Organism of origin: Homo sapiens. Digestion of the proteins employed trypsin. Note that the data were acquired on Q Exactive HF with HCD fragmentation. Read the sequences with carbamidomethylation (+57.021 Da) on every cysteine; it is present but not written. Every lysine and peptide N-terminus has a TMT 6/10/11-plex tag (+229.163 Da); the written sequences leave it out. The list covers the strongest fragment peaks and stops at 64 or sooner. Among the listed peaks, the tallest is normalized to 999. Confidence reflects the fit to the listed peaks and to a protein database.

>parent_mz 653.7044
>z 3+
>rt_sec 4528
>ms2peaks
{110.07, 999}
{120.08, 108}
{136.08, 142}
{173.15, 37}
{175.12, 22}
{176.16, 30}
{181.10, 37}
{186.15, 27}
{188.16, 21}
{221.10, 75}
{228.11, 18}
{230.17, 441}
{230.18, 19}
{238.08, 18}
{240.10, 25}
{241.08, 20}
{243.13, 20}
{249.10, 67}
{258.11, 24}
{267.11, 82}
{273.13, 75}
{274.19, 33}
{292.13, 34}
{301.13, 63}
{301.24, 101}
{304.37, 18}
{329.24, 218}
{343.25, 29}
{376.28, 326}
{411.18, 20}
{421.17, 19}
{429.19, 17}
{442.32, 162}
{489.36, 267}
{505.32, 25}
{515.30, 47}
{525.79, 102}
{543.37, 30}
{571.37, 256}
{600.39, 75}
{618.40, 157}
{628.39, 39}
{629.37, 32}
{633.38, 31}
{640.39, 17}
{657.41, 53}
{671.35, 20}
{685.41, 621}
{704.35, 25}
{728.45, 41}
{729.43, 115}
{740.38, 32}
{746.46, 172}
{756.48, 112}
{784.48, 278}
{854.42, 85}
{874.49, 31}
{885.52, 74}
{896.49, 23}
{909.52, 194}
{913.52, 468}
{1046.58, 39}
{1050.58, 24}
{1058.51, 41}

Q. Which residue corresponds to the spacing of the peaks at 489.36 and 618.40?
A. Measured gap 129.04 versus residue mass 129.04: a match to glutamate (E).

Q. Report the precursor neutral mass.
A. From (m/z − 1.00728) × 3 we get 1958.091 Da.

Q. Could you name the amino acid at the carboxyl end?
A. Lysine [K].

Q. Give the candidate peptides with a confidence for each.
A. {"VLENVEHYQELK": "99%"}

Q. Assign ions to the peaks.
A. y1 (376.28); y2 (489.36); y3 (618.40); y4 (746.46); y5 (909.52); y6 (1046.58); b1 (329.24); b2 (442.32); b3 (571.37); b4 (685.41); b5 (784.48); b6 (913.52); b7 (1050.58); b7++ (525.79); b9++ (671.35); y3-H2O (600.39); y4-H2O (728.45); y4-NH3 (729.43); b6-NH3 (896.49); a1 (301.24); a3 (543.37); a4 (657.41); a5 (756.48); a6 (885.52); internal QE-H2O (240.10); internal LE (243.13); internal EH-H2O (249.10); internal QE (258.11); internal EH (267.11); internal HY-CO (273.13); internal YQ (292.13); internal HY (301.13); internal YQE (421.17); internal HYQ (429.19); imm(H) (110.07); imm(Y) (136.08); tag ion (230.17)